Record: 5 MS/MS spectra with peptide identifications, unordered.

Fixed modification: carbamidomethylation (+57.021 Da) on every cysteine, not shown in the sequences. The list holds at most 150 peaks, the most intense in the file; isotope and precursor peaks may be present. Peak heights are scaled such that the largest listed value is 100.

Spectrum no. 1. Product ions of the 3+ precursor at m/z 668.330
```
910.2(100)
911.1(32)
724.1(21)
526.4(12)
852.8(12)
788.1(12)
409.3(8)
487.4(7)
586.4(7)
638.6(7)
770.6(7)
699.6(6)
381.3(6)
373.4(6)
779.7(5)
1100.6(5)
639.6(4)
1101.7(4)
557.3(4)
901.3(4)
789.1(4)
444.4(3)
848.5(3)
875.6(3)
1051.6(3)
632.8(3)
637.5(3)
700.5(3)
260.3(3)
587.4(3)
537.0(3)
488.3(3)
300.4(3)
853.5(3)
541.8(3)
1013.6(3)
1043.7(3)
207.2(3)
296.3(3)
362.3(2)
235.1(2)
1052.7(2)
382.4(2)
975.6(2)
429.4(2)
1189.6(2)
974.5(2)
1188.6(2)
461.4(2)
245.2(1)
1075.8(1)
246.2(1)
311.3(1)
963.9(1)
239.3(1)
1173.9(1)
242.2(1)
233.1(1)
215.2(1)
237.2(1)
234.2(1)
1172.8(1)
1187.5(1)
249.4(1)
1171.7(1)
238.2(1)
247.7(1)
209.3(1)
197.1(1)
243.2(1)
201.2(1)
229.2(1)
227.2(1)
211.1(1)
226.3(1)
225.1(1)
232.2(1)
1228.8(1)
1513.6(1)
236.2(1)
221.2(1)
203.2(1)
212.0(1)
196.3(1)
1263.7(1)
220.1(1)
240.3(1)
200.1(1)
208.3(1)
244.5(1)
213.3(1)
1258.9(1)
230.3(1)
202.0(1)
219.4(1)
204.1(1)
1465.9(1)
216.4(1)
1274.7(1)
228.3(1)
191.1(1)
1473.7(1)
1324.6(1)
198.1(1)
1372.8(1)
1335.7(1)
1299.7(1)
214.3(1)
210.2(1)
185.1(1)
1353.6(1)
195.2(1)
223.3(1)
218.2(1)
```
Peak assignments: 362.3 (y(6)++) | 537.0 (y(9)++) | 724.1 (y(13)++) | 788.1 (y(14)++) | 852.8 (y(15)++) | 910.2 (y(16)++) | 300.4 (b(3)+) | 557.3 (b(5)+) | 853.5 (y(7)-NH3+)
Potential peptides:
* AIDEQLGGFDSFKEAFTK, 90%
Mods: none
Backbone bonds with an ion: 6 of 17

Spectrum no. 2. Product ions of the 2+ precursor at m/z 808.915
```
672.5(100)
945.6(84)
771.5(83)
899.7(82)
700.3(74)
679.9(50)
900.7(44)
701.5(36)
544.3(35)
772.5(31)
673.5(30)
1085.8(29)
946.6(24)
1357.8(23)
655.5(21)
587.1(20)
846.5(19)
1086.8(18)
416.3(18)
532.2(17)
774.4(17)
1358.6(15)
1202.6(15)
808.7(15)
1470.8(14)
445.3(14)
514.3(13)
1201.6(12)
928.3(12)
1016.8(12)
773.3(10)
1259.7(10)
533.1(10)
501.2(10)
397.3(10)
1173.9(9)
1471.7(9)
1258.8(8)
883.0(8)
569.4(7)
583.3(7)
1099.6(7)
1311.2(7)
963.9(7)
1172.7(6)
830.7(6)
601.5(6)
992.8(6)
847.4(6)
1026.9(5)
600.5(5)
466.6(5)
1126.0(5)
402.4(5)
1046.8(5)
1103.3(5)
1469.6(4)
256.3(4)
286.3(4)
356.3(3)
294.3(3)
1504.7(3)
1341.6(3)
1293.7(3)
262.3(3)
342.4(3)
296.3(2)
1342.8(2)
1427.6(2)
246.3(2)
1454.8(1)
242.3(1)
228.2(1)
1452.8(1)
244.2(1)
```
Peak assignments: 416.3 (y(4)+) | 544.3 (y(5)+) | 672.5 (y(6)+) | 771.5 (y(7)+) | 899.7 (y(8)+) | 1085.8 (y(9)+) | 1172.7 (y(10)+) | 587.1 (y(10)++) | 679.9 (y(11)++) | 445.3 (b(3)+) | 532.2 (b(4)+) | 846.5 (b(6)+) | 945.6 (b(7)+) | 1201.6 (b(9)+) | 1258.8 (b(10)+) | 1357.8 (b(11)+) | 1470.8 (b(12)+) | 342.4 (y(3)-NH3+) | 655.5 (y(6)-NH3+) | 1341.6 (y(11)-NH3+) | 514.3 (b(4)-H2O+) | 700.3 (b(5)-H2O+) | 1452.8 (b(12)-H2O+) | 673.5 (y(6)+ M+1) | 772.5 (y(7)+ M+1) | 847.4 (b(6)+ M+1) | 900.7 (y(8)+ M+1) | 946.6 (b(7)+ M+1) | 1086.8 (y(9)+ M+1) | 1342.8 (y(11)-NH3+ M+1) | 1471.7 (b(12)+ M+1)
Potential peptides:
* (-17.03)-QFWSWQVQQGVLK, 99%
Mods: cyclisation to pyroglutamate on the N-terminus
Backbone bonds with an ion: 11 of 12

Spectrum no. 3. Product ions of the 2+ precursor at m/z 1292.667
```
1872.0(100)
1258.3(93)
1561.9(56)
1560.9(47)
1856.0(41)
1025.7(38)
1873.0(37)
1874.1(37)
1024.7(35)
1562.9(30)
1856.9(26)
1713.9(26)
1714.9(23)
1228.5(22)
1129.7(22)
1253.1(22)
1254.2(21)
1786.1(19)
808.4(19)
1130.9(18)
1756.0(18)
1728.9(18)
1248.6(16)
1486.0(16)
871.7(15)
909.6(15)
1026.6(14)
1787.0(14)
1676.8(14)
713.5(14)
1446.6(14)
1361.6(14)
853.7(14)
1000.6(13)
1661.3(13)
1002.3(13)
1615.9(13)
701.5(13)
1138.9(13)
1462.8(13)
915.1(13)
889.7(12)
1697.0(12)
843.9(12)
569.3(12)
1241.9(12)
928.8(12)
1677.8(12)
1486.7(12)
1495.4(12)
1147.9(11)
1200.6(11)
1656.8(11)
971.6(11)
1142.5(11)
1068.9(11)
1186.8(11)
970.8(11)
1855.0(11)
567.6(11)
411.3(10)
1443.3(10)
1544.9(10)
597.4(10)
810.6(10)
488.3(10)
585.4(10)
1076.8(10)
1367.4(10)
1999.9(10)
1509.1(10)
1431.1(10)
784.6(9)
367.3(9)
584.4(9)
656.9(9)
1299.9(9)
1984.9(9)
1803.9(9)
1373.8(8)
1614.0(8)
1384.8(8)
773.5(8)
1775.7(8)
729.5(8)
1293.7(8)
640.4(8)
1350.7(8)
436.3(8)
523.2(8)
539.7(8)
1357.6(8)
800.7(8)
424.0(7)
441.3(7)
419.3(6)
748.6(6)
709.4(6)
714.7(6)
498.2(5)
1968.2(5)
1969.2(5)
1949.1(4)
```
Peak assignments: 488.3 (y(5)+) | 729.5 (y(7)+) | 800.7 (y(8)+) | 871.7 (y(9)+) | 970.8 (y(10)+) | 1299.9 (y(13)+) | 1560.9 (y(15)+) | 1872.0 (y(18)+) | 1000.6 (y(19)++) | 585.4 (b(6)+) | 713.5 (b(7)+) | 810.6 (b(8)+) | 909.6 (b(9)+) | 1024.7 (b(10)+) | 1713.9 (b(16)+) | 1856.0 (b(18)+) | 584.4 (y(6)-NH3+) | 853.7 (y(9)-H2O+) | 1855.0 (y(18)-NH3+) | 1697.0 (b(16)-NH3+) | 1561.9 (y(15)+ M+1) | 1714.9 (b(16)+ M+1) | 1856.9 (b(18)+ M+1) | 1873.0 (y(18)+ M+1)
Potential peptides:
* VGEGIEKPVDNFAEEVAAQLAAAKQ, 99%
Mods: none
Backbone bonds with an ion: 11 of 24

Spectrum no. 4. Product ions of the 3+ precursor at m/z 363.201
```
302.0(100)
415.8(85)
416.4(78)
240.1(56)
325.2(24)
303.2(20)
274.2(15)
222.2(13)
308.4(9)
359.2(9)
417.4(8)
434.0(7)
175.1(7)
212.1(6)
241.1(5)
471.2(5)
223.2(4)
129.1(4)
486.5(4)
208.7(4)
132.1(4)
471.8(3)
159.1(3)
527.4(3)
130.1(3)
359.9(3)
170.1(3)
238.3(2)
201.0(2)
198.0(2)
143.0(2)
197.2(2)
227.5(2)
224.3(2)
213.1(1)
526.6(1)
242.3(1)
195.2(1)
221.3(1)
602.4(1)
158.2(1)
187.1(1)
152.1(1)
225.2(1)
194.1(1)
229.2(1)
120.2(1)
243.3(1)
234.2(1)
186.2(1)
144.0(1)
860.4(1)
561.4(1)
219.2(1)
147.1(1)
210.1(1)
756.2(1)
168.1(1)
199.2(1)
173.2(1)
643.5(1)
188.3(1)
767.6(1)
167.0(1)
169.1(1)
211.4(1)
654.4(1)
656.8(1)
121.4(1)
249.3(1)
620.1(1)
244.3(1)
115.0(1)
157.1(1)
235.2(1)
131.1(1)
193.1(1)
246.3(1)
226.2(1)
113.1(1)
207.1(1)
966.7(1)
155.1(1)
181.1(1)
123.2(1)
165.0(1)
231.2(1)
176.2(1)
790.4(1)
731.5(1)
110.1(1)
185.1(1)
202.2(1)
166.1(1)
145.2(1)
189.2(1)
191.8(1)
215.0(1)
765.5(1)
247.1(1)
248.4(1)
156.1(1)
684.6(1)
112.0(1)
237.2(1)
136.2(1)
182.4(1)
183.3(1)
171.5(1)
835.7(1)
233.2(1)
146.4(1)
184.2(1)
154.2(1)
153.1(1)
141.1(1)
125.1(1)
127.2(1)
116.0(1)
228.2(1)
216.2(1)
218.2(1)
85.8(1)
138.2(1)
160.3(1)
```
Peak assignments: 175.1 (y(1)+) | 416.4 (y(3)+) | 208.7 (y(3)++) | 302.0 (y(4)++) | 359.2 (y(5)++) | 415.8 (y(6)++) | 240.1 (y(5)+++ or b(2)-H2O+) | 159.1 (imm(W)) | 417.4 (y(3)+ M+1)
Potential peptides:
* EQLDWLKR, 99%
Mods: none
Backbone bonds with an ion: 5 of 7

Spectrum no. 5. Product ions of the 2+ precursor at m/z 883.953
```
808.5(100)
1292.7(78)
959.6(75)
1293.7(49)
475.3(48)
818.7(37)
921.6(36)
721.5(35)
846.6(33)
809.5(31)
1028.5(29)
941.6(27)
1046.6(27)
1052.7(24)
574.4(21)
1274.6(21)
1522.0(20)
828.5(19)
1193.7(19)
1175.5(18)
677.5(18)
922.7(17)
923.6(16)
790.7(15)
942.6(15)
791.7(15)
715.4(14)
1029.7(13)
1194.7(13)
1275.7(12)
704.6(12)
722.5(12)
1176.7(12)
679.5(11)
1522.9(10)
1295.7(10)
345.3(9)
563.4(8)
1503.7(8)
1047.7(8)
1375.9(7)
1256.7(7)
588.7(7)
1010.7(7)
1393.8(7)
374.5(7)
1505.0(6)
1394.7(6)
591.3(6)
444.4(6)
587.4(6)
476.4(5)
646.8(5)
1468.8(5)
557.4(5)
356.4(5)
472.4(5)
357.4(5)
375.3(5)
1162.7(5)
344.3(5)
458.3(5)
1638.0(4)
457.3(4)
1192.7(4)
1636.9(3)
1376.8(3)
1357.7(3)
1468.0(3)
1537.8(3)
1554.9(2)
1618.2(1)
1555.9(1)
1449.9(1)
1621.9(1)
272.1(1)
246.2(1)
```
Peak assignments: 246.2 (y(2)+) | 374.5 (y(3)+) | 475.3 (y(4)+) | 574.4 (y(5)+) | 721.5 (y(6)+) | 808.5 (y(7)+) | 921.6 (y(8)+) | 1052.7 (y(9)+) | 1295.7 (y(11)+) | 1468.0 (y(13)+) | 1554.9 (y(14)+) | 472.4 (b(5)+) | 587.4 (b(6)+) | 715.4 (b(7)+) | 846.6 (b(8)+) | 959.6 (b(9)+) | 1046.6 (b(10)+) | 1193.7 (b(11)+) | 1292.7 (b(12)+) | 1393.8 (b(13)+) | 1522.0 (b(14)+) | 356.4 (y(3)-H2O+) | 457.3 (y(4)-H2O+) | 458.3 (y(4)-NH3+) | 557.4 (y(5)-NH3+) | 1162.7 (y(10)-H2O+) | 1537.8 (y(14)-NH3+) | 828.5 (b(8)-H2O+) | 941.6 (b(9)-H2O+) | 1028.5 (b(10)-H2O+) | 1375.9 (b(13)-H2O+) | 444.4 (a(5)+) | 476.4 (y(4)+ M+1) | 722.5 (y(6)+ M+1) | 809.5 (y(7)+ M+1) | 922.7 (y(8)+ M+1) | 1029.7 (b(10)-H2O+ M+1) | 1047.7 (b(10)+ M+1) | 1194.7 (b(11)+ M+1) | 1293.7 (b(12)+ M+1) | 1394.7 (b(13)+ M+1) | 1522.9 (b(14)+ M+1) | 1555.9 (y(14)+ M+1)
Potential peptides:
* VISTADQMLSFVTQNL, 99%
Mods: none
Backbone bonds with an ion: 12 of 15

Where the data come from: Proteolytic enzyme: trypsin. Instrument of acquisition: LTQ Orbitrap Velos. Fragments were measured at unit resolution, so match them within 0.5 m/z.